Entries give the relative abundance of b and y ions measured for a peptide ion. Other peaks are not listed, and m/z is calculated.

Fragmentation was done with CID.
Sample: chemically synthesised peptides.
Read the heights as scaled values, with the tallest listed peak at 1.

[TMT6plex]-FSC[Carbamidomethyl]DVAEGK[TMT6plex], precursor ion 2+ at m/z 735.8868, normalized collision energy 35
<peaks>
(1095.498, 0.20) <b8>
(1094.535, 0.50) <y8>
(1038.476, 0.70) <b7>
(1007.503, 0.17) <y7>
(909.434, 0.30) <b6>
(847.472, 0.13) <y6>
(838.397, 0.33) <b5>
(739.328, 0.24) <b4>
(732.445, 0.05) <y5>
(633.377, 0.51) <y4>
(624.301, 0.17) <b3>
(562.340, 0.36) <y3>
(464.271, 0.16) <b2>
(433.297, 1.00) <y2>
(377.239, 0.28) <b1>
(376.276, 0.14) <y1>
</peaks>

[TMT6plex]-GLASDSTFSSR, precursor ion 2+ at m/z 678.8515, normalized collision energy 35
<peaks>
(1182.584, 0.13) <b10>
(1095.552, 0.12) <b9>
(1070.511, 0.08) <y10>
(1008.520, 0.25) <b8>
(957.427, 0.42) <y9>
(886.390, 0.30) <y8>
(861.452, 0.28) <b7>
(799.358, 0.11) <y7>
(760.404, 0.12) <b6>
(684.331, 0.66) <y6>
(673.372, 1.00) <b5>
(597.299, 0.09) <y5>
(558.345, 0.22) <b4>
(496.251, 0.08) <y4>
(479.217, 0.09) <y9(2+)>
(471.313, 0.32) <b3>
(443.699, 0.06) <y8(2+)>
(400.276, 0.38) <b2>
(349.183, 0.04) <y3>
(287.192, 0.24) <b1>
(262.151, 0.03) <y2>
</peaks>

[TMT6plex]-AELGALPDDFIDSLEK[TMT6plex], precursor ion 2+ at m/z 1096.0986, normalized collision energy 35
<peaks>
(1890.990, 0.01) <y15>
(1815.921, 0.08) <b15>
(1761.947, 0.06) <y14>
(1686.879, 0.01) <b14>
(1648.863, 0.12) <y13>
(1591.842, 0.06) <y12>
(1573.795, 0.03) <b13>
(1520.805, 0.16) <y11>
(1486.763, 0.29) <b12>
(1407.720, 1.00) <y10>
(1371.736, 0.03) <b11>
(1310.668, 0.03) <y9>
(1258.652, 0.03) <b10>
(1195.641, 0.28) <y8>
(1111.583, 0.29) <b9>
(1080.614, 0.37) <y7>
(996.556, 0.37) <b8>
(945.999, 0.01) <y15(2+)>
(933.545, 0.07) <y6>
(881.529, 0.02) <b7>
(824.935, 0.01) <y13(2+)>
(820.461, 0.05) <y5>
(784.477, 0.74) <b6>
(760.906, 0.01) <y11(2+)>
(705.434, 0.57) <y4>
(704.364, 0.06) <y10(2+)>
(671.393, 0.60) <b5>
(618.402, 0.02) <y3>
(600.355, 0.26) <b4>
(543.334, 0.13) <b3>
(505.318, 0.05) <y2>
(430.250, 0.20) <b2>
(376.276, 0.12) <y1>
</peaks>

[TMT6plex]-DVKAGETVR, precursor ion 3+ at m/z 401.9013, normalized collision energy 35
<peaks>
(632.336, 0.59) <y6>
(572.361, 0.56) <b3>
(561.299, 1.00) <y5>
(515.293, 0.15) <b8(2+)>
(504.278, 0.41) <y4>
(465.758, 0.07) <b7(2+)>
(444.266, 0.19) <b2>
(430.253, 0.59) <y8(2+)>
(415.234, 0.22) <b6(2+)>
(380.719, 0.59) <y7(2+)>
(375.235, 0.44) <y3>
(350.713, 0.33) <b5(2+)>
(345.197, 0.56) <b1>
(322.202, 0.63) <b4(2+)>
(316.672, 0.30) <y6(2+)>
(286.684, 0.67) <b3(2+)>
(274.187, 0.04) <y2>
(188.121, 0.07) <y3(2+)>
(175.119, 0.30) <y1>
</peaks>

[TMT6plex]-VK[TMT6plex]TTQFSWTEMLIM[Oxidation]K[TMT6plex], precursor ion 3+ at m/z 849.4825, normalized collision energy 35
<peaks>
(1797.961, 0.02) <b11>
(1666.921, 0.02) <b10>
(1537.878, 0.02) <b9>
(1436.830, 0.04) <b8>
(1383.721, 0.04) <y9>
(1296.689, 0.04) <y8>
(1250.751, 0.06) <b7>
(1163.719, 0.11) <b6>
(1110.610, 0.21) <y7>
(1109.604, 0.06) <y14(2+)>
(1086.086, 0.32) <b14(2+)>
(1016.650, 0.06) <b5>
(1012.568, 0.94) <b13(2+)>
(1009.562, 0.15) <y6>
(956.026, 1.00) <b12(2+)>
(899.484, 0.87) <b11(2+)>
(888.592, 0.02) <b4>
(880.520, 0.19) <y5>
(833.964, 0.49) <b10(2+)>
(787.544, 0.04) <b3>
(769.443, 0.57) <b9(2+)>
(749.479, 0.32) <y4>
(718.919, 0.25) <b8(2+)>
(686.497, 0.08) <b2>
(636.395, 0.57) <y3>
(625.879, 0.38) <b7(2+)>
(582.363, 0.19) <b6(2+)>
(555.809, 0.04) <y7(2+)>
(523.311, 0.45) <y2>
(508.829, 0.15) <b5(2+)>
(505.285, 0.04) <y6(2+)>
(444.800, 0.04) <b4(2+)>
(440.764, 0.02) <y5(2+)>
(376.276, 0.28) <y1>
(375.243, 0.02) <y4(2+)>
(343.752, 0.04) <b2(2+)>
(329.239, 0.04) <b1>
(318.701, 0.02) <y3(2+)>
</peaks>

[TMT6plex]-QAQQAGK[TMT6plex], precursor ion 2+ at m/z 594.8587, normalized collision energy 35
<peaks>
(831.489, 0.89) <y6>
(813.442, 0.24) <b6>
(760.451, 0.45) <y5>
(756.420, 0.34) <b5>
(685.383, 0.49) <b4>
(632.393, 0.32) <y4>
(557.324, 0.52) <b3>
(504.334, 0.85) <y3>
(433.297, 0.48) <y2>
(429.266, 0.41) <b2>
(416.248, 0.04) <y6(2+)>
(376.276, 0.30) <y1>
(358.229, 1.00) <b1>
</peaks>

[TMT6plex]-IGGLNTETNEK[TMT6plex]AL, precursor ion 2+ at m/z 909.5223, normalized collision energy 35
<peaks>
(1475.790, 0.34) <y12>
(1418.769, 0.09) <y11>
(1361.747, 0.05) <y10>
(1258.648, 0.29) <b10>
(1248.663, 0.19) <y9>
(1134.620, 0.19) <y8>
(1129.605, 0.09) <b9>
(1033.573, 0.09) <y7>
(1015.562, 0.09) <b8>
(914.514, 0.07) <b7>
(843.975, 0.93) <b12(2+)>
(808.456, 1.00) <b11(2+)>
(803.482, 0.14) <y5>
(785.472, 0.14) <b6>
(738.399, 0.03) <y12(2+)>
(689.440, 0.07) <y4>
(684.424, 0.21) <b5>
(570.381, 0.14) <b4>
(560.397, 0.29) <y3>
(457.297, 0.12) <b3>
(400.276, 0.09) <b2>
(343.254, 0.14) <b1>
</peaks>

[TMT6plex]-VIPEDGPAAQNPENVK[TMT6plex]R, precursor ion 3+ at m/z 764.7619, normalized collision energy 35
<peaks>
(1547.790, 0.01) <b13>
(1509.833, 0.01) <y12>
(1355.759, 0.01) <y10>
(1321.695, 0.02) <b11>
(1284.722, 0.02) <y9>
(1213.685, 0.02) <y8>
(1207.652, 0.01) <b10>
(1085.626, 0.03) <y7>
(1079.593, 0.02) <b9>
(1059.583, 0.02) <b16(2+)>
(1008.556, 0.02) <b8>
(982.524, 0.16) <y16(2+)>
(971.584, 0.08) <y6>
(925.982, 0.57) <y15(2+)>
(877.455, 0.01) <y14(2+)>
(874.531, 0.02) <y5>
(840.466, 0.05) <b6>
(812.934, 0.06) <y13(2+)>
(783.445, 0.37) <b5>
(755.420, 1.00) <y12(2+)>
(745.488, 0.02) <y4>
(726.910, 0.02) <y11(2+)>
(678.383, 0.01) <y10(2+)>
(668.418, 0.04) <b4>
(642.865, 0.03) <y9(2+)>
(631.445, 0.01) <y3>
(607.346, 0.02) <y8(2+)>
(543.317, 0.02) <y7(2+)>
(539.375, 0.01) <b3>
(532.377, 0.01) <y2>
(486.295, 0.04) <y6(2+)>
(442.323, 0.24) <b2>
(437.769, 0.01) <y5(2+)>
(373.248, 0.05) <y4(2+)>
(329.239, 0.15) <b1>
</peaks>

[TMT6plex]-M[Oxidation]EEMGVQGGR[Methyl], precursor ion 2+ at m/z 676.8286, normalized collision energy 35
<peaks>
(1164.523, 0.33) <b9>
(1107.501, 0.17) <b8>
(1050.480, 0.36) <b7>
(976.452, 0.57) <y9>
(922.421, 0.43) <b6>
(847.409, 0.80) <y8>
(823.353, 0.25) <b5>
(766.331, 0.20) <b4>
(718.366, 1.00) <y7>
(635.291, 0.98) <b3>
(587.326, 0.41) <y6>
(530.305, 0.08) <y5>
(506.248, 0.39) <b2>
(488.729, 0.05) <y9(2+)>
(431.236, 0.16) <y4>
(377.206, 0.18) <b1>
(303.178, 0.10) <y3>
(246.156, 0.03) <y2>
</peaks>

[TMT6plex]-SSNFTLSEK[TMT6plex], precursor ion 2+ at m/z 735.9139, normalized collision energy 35
<peaks>
(1154.625, 0.38) <y8>
(1095.552, 0.54) <b8>
(1067.593, 0.33) <y7>
(966.509, 0.33) <b7>
(953.551, 0.44) <y6>
(879.477, 0.54) <b6>
(806.482, 0.77) <y5>
(766.393, 0.54) <b5>
(705.434, 0.71) <y4>
(665.346, 0.51) <b4>
(592.350, 1.00) <y3>
(518.277, 0.45) <b3>
(505.318, 0.33) <y2>
(404.234, 0.16) <b2>
(403.745, 0.01) <y5(2+)>
(376.276, 0.96) <y1>
(317.202, 0.20) <b1>
</peaks>